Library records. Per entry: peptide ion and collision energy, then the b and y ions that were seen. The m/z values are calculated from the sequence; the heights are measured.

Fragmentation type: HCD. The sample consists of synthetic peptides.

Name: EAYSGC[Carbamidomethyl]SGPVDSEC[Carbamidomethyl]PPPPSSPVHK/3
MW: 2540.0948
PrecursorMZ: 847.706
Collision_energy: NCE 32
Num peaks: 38
147.113 6 y1
201.087 21 b2
284.166 13 y5^2
284.172 13 y2
364.150 6 b3
376.208 7 y7^2
424.735 38 y8^2
451.182 3 b4
473.261 41 y9^2
480.293 14 y4
508.204 3 b5
521.788 68 y10^2
567.325 6 y5
601.803 3 y11^2
654.357 4 y6
668.234 4 b6
751.410 35 y7
755.266 2 b7
812.288 6 b8
848.462 84 y8
865.414 4 y16^2
893.925 6 y17^2
937.441 5 y18^2
945.515 80 y9
1008.409 6 b10
1017.456 1 y19^2
1042.568 100 y10
1045.967 7 y20^2
1089.483 9 y21^2
1123.436 5 b11
1171.015 1 y22^2
1202.599 11 y11
1210.468 2 b12
1331.641 4 y12
1339.511 3 b13
1418.673 8 y13
1499.541 3 b14
1533.700 6 y14

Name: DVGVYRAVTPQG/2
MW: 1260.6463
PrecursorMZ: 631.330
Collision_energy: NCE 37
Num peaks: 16
204.098 28 y2
215.103 34 b2
272.124 38 b3
301.151 100 y3
371.193 7 b4
402.198 18 y4
529.785 1 b10^2
534.256 1 b5
690.357 19 b6
728.405 7 y7
761.394 20 b7
860.462 28 b8
891.468 41 y8
961.510 59 b9
990.537 6 y9
1047.558 50 y10

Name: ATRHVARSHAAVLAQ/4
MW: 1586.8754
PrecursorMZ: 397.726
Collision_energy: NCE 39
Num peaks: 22
147.076 22 y1
173.092 1 b2
218.114 3 y2
233.630 1 b4^2
283.164 1 b5^2
329.193 10 b3
339.521 30 b9^3
363.200 18 b10^3
386.879 5 b11^3
396.733 5 b7^2
440.249 4 b8^2
466.252 4 b4
508.778 100 b9^2
544.297 59 b10^2
565.320 3 b5
579.816 92 b11^2
629.350 21 b12^2
630.352 3 y12^2
636.358 3 b6
685.892 1 b13^2
792.459 1 b7
879.491 1 b8

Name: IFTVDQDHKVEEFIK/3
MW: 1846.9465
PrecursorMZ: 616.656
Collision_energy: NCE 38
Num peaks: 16
147.113 100 y1
260.197 60 y2
261.160 40 b2
362.207 5 b3
407.265 27 y3
515.290 29 y8^2
536.308 9 y4
665.350 22 y5
694.346 19 y11^2
743.880 10 y12^2
764.419 36 y6
794.404 9 y13^2
867.938 8 y14^2
892.514 19 y7
1029.573 27 y8
1144.600 9 y9

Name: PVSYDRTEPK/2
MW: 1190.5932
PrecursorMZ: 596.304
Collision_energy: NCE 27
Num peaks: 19
147.113 4 y1
197.128 40 b2
244.166 85 y2
284.160 10 b3
447.224 1 b4
474.256 2 y4
474.725 9 b8^2
498.243 18 y8^2
523.251 9 b9^2
547.777 13 y9^2
562.251 10 b5
630.357 14 y5
718.352 2 b6
745.384 7 y6
819.400 3 b7
908.447 12 y7
948.442 91 b8
995.479 100 y8
1094.548 14 y9

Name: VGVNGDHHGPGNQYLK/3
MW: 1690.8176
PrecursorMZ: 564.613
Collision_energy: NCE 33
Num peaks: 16
147.113 38 y1
157.097 30 b2
260.197 15 y2
423.260 9 y3
507.262 22 y9^2
575.791 25 y10^2
635.290 12 b13^2
661.815 35 y12^2
679.316 9 b7
718.837 72 y13^2
722.383 8 y6
768.371 20 y14^2
796.882 100 y15^2
819.436 22 y7
876.457 59 y8
1013.516 20 y9

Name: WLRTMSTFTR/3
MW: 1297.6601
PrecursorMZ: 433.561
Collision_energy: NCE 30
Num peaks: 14
175.119 19 y1
212.121 1 y3^2
262.645 1 y4^2
276.167 18 y2
423.235 40 y3
456.272 2 b3
500.256 21 y8^2
524.283 21 y4
556.798 100 y9^2
611.315 23 y5
688.360 5 b5
742.355 4 y6
775.392 5 b6
843.403 5 y7